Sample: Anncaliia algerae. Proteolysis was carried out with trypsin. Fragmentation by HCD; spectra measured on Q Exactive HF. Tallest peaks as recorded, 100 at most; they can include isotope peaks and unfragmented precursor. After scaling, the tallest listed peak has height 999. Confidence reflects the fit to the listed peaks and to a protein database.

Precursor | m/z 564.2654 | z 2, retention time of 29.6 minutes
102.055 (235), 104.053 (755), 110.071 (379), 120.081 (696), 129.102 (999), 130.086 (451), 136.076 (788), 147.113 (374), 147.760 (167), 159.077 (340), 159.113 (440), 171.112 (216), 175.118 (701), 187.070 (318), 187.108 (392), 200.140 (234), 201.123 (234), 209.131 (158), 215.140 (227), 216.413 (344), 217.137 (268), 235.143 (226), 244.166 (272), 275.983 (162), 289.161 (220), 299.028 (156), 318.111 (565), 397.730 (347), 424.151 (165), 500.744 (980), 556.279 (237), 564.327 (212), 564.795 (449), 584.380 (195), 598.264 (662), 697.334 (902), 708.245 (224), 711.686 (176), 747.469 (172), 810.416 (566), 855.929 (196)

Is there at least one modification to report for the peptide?
Nope.

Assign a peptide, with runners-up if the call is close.
* DAMLVYMER [99%]

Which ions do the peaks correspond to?
102.055 → imm. E
104.053 → imm. M
136.076 → imm. Y
159.077 → a2
175.118 → y1
187.070 → b2
318.111 → b3
424.151 → YME internal
598.264 → y4
697.334 → y5
810.416 → y6

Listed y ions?
y1, y4, y5 and y6.

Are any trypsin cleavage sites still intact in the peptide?
Zero.

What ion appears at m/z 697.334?
m/z 697.334 = y5; the last 5 residues (VYMER), charge 1+.

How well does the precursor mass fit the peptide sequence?
m/z calculated: 564.2648. Resulting error: +1.0 ppm.